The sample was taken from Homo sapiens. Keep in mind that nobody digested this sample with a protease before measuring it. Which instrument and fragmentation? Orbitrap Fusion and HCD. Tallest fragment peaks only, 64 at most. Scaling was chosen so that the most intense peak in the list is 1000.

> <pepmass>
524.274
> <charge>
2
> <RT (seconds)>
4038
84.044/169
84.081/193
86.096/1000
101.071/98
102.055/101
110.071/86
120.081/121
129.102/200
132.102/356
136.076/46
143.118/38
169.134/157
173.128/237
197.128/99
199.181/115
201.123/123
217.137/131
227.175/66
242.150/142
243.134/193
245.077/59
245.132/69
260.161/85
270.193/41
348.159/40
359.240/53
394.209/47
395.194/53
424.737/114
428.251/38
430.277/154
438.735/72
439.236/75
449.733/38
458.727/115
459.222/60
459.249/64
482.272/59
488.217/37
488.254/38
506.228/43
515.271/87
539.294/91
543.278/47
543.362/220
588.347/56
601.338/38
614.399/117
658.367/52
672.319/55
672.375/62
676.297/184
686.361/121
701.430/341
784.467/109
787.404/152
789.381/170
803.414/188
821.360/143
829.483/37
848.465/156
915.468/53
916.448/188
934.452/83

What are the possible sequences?
LMKDLADEL
Estimated confidence: secure, 99%

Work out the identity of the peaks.
84.044	Imm-E-H2O
84.081	Imm-K-NH3
86.096	Imm-L/I
102.055	Imm-E
132.102	y1
217.137	a2
243.134	y2-H2O
245.132	b2
394.209	b7++
428.251	int KDLA
458.727	b8++
459.222	y8-NH3++
488.254	b4
515.271	p-H2O++
601.338	b5
672.375	b6
787.404	b7
803.414	y7
916.448	b8
934.452	y8
Another precursor seems to contribute: SLM[Oxidation]SALAARL, 2+, precursor 524.79. Ions: b2 201.123, b3 348.159, y3 359.240, y4 430.277, b5 506.228, y5 543.362, y6 614.399, y7 701.430, y8 848.465